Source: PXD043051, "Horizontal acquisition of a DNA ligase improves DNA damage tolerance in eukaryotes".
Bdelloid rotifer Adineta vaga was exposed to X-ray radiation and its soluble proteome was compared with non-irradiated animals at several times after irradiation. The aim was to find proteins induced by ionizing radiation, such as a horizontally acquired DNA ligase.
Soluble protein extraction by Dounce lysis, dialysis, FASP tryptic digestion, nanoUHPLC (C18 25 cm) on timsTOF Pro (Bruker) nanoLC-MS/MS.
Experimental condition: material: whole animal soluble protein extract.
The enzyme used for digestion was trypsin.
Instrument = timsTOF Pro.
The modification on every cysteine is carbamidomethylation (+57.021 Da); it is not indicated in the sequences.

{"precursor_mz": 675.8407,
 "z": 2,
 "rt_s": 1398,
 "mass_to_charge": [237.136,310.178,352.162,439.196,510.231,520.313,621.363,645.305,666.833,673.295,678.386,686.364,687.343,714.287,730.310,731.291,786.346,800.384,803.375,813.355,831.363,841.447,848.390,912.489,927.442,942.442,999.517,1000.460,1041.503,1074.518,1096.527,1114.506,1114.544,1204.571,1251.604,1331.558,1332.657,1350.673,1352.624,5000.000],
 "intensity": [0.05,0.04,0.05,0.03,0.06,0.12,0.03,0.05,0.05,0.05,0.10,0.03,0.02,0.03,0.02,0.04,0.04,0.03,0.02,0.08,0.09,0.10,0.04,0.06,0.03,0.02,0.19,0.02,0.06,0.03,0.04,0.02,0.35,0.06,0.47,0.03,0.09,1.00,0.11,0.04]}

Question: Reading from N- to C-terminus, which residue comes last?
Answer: Lysine (K).

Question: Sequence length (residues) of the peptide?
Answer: A total of 12 residues.

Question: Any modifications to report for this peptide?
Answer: No modifications to list.

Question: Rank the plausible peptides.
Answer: VHDSAYGTPLYK
Probability correct: 99%

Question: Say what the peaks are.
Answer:
ion	m/z
b2	237.14
y2	310.18
b3	352.16
b4	439.20
b5	510.23
y4	520.31
y5	621.36
a6	645.31
prec-H2O^2	666.83
b6	673.30
y6	678.39
b7	730.31
a8	803.38
b8-H2O	813.36
b8	831.36
y7	841.45
y8	912.49
y9	999.52
b10	1041.50
y10-H2O	1096.53
y10	1114.54
b11	1204.57
y11	1251.60
prec	1350.67

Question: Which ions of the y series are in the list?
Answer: y2, y4, y5, y6, y7, y8, y9, y10 and y11.

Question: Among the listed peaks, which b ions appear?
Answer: b2, b3, b4, b5, b6, b7, b8, b10 and b11.